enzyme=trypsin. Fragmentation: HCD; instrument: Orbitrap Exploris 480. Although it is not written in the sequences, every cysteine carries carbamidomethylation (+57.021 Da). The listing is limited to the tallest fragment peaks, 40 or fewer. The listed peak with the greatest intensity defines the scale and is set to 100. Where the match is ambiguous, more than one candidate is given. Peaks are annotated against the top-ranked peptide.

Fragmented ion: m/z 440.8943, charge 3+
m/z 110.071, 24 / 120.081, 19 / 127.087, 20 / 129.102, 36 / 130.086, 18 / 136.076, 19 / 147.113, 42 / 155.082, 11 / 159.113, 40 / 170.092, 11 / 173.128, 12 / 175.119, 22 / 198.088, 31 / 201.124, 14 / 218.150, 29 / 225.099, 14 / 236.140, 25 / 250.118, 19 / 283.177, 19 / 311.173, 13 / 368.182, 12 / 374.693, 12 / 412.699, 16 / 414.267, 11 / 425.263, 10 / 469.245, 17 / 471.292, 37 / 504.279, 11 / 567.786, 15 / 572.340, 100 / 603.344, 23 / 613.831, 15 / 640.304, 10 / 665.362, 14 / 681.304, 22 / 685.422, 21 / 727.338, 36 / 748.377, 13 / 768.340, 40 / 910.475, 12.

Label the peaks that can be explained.
y1 (175.12); y3 (425.26); y7 (910.48); y9^2 (567.79); a2 (159.11); imm(H) (110.07)

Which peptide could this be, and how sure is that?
{"SVSHDLEQLHR": "confident"}

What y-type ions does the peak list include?
y1, y3, y7 and y9.